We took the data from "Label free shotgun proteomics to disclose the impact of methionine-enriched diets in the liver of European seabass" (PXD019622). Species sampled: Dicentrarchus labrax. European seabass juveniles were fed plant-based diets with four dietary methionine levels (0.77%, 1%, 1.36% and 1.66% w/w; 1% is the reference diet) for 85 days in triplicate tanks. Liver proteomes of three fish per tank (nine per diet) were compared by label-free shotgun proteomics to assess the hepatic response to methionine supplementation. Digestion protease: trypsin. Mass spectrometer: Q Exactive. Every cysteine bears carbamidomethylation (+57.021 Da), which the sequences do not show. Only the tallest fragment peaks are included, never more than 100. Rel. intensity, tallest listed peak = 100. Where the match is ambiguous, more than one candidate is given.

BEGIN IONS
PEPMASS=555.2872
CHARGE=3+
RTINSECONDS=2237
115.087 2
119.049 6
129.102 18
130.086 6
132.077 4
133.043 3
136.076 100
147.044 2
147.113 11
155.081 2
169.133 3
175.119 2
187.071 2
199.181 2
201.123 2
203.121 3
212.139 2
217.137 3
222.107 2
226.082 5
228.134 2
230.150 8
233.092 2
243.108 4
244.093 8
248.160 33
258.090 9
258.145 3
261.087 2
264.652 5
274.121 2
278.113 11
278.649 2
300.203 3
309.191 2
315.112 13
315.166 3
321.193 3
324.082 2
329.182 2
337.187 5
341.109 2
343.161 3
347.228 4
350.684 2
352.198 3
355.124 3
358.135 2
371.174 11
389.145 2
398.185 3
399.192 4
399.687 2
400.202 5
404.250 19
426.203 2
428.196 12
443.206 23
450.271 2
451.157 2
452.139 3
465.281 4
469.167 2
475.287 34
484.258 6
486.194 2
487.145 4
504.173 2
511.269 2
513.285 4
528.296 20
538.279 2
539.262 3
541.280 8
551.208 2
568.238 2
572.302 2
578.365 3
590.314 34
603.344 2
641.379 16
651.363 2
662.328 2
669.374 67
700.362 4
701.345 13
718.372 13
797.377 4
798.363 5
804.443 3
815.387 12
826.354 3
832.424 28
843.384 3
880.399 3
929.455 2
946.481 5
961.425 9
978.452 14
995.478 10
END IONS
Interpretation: KGPCIIYNQDAGVTK
Probability: 99%
Mods: only the fixed ones
Elemental formula: C72H118N20O23S
Backbone bonds with an ion: 10 of 14
Protein: Ribosomal protein L4 (rpl4, A0A8C4DWV1)
Location: 195-209
Species: Dicentrarchus labrax
Neutral mass: 1662.840 Da
Residues the ladder does not order: K1-C4, Y7-N8
Fragment assignments: y1 = 147.11; y2 = 248.16; y3 = 347.23; y4 = 404.25; y5 = 475.29; y6 = 590.31; y7 = 718.37; y9 = 995.48; b4 = 443.21; b4(2+) = 222.11; b5(2+) = 278.65; b6 = 669.37; b8 = 946.48; y1-H2O = 129.10; y1-NH3 = 130.09; y2-H2O = 230.15; y6-H2O = 572.30; y7-H2O = 700.36; y7-NH3 = 701.35; y7-H2O(2+) = 350.68; y8-NH3 = 815.39; y9-NH3 = 978.45; b5-H2O = 538.28; b5-NH3 = 539.26; b6-H2O = 651.36; b8-NH3 = 929.46; a6 = 641.38; precursor(2+) = 832.42; internal-GP = 155.08; internal-DA = 187.07; internal-VT = 201.12; internal-AGV = 228.13; internal-NQ = 243.11; internal-QD = 244.09; internal-PC = 258.09; internal-GVT = 258.15; internal-CI = 274.12; internal-YN = 278.11; internal-GPC = 315.11; internal-AGVT = 329.18; internal-DAGV = 343.16; internal-NQD = 358.14; internal-PCI = 371.17; internal-GPCI = 428.20; internal-PCII = 484.26; imm(C(cam)) = 133.04; imm(Y) = 136.08